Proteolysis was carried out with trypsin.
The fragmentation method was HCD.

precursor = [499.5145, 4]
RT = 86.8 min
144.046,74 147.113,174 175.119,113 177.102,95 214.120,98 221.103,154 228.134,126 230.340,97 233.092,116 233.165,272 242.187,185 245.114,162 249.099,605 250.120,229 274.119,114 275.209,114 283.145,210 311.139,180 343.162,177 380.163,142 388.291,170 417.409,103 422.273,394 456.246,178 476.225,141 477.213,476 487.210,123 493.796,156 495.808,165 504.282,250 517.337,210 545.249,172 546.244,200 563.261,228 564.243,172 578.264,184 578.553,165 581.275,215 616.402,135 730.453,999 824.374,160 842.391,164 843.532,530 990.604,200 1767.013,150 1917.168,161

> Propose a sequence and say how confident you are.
{"QHIDSFNYFINVEIKK": "high"}

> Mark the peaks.
ion	m/z
y1+	147.11
NV internal	214.12
IN internal	228.13
IK internal	242.19
b2-NH3+	249.10
y2+	275.21
YF-CO internal	283.15
YF internal	311.14
NVE internal	343.16
y3+	388.29
y7++	422.27
INVE internal	456.25
b4-H2O+	476.23
b4-NH3+	477.21
y8++	495.81
y4+	517.34
b5-H2O+	563.26
b5-NH3+	564.24
b5+	581.28
y5+	616.40
y6+	730.45
b7-H2O+	824.37
b7+	842.39
y7+	843.53
y8+	990.60

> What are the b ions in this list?
b5 and b7.